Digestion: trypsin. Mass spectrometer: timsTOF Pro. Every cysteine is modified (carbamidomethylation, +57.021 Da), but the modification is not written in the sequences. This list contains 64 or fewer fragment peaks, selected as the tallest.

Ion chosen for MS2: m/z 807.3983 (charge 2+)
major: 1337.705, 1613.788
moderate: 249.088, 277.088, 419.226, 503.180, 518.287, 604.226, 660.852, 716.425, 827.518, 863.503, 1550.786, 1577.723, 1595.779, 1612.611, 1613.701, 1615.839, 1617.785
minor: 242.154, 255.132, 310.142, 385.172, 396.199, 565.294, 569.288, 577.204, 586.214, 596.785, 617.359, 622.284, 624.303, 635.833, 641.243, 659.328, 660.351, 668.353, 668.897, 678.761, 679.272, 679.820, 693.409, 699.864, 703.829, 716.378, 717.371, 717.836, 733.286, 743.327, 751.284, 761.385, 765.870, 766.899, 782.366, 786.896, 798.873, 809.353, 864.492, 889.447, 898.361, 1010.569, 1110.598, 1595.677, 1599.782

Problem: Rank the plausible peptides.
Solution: M[Oxidation]EPETFFVVVNASK (confidence 99%)

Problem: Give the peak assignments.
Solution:
- 249.088: a2
- 277.088: b2
- 419.226: y4
- 503.180: b4
- 518.287: y5
- 586.214: b5-H2O
- 604.226: b5
- 617.359: y6
- 622.284: internal-PETFF
- 660.351: y12-H2O^2
- 660.852: y12-NH3^2
- 716.425: y7
- 733.286: b6-H2O
- 751.284: b6
- 798.873: precursor-NH3^2
- 863.503: y8
- 898.361: b7
- 1010.569: y9
- 1337.705: y12
- 1613.788: precursor

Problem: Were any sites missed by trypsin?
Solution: Missed sites: 0.

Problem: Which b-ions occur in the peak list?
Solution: b2, b4, b5, b6 and b7.

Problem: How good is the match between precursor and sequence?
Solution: Expected m/z 807.3976; deviation +0.8 ppm.